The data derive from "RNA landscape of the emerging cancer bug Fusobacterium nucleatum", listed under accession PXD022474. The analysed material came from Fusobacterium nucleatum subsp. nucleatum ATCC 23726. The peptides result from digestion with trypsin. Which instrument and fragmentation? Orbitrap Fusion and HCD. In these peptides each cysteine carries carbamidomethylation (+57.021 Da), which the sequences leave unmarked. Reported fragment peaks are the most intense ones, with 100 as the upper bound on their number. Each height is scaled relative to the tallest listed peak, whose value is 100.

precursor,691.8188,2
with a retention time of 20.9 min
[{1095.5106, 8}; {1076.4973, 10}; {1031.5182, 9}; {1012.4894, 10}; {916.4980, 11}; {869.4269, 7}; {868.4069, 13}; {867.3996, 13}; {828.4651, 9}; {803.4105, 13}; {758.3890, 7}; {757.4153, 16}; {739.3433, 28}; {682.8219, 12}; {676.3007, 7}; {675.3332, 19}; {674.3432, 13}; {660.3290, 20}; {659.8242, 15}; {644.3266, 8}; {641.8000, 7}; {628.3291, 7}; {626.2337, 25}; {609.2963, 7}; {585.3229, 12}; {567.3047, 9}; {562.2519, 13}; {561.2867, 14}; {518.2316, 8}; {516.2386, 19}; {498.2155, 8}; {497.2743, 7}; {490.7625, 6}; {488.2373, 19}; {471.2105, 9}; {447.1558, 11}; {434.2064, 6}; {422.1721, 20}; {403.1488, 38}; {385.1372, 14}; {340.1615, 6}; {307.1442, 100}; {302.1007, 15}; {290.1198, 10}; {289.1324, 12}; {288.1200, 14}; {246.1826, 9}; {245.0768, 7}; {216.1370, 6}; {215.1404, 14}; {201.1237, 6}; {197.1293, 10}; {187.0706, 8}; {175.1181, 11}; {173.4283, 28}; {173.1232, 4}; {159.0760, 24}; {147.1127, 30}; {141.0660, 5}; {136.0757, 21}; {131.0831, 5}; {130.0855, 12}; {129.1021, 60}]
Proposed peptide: TGEDLKLGM[Oxidation]N[Deamidated]CK 99%
Modified residues: oxidation on M9 and deamidation on N10; Monoisotopic mass: 1381.6218 Da; Mass error: +0.9 ppm; Explained intensity: 65%; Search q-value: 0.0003; Observed mass: 1381.623 Da
Labelled peaks:
ion	m/z
y1-18	129.1021
y1-17	130.0855
a2	131.0831
b2-18	141.0660
y1	147.1127
b2	159.0760
int. GE	187.0706
int. ED	245.0768
b3	288.1200
y2-18	289.1324
y2-17	290.1198
int. GED	302.1007
y2	307.1442
b4-18	385.1372
b4	403.1488
y3	422.1721
y7^2+	434.2064
a5	488.2373
b5-18	498.2155
b5	516.2386
y5	626.2337
b6	644.3266
precursor-64^2+	659.8242
precursor-64^2+ M+1	660.3290
precursor-18^2+	682.8219
b7	757.4153
y7-64	803.4105
y7	867.3996
y7 M+1	868.4069
y8-64	916.4980
y9-64	1031.5182
b10	1076.4973
y9	1095.5106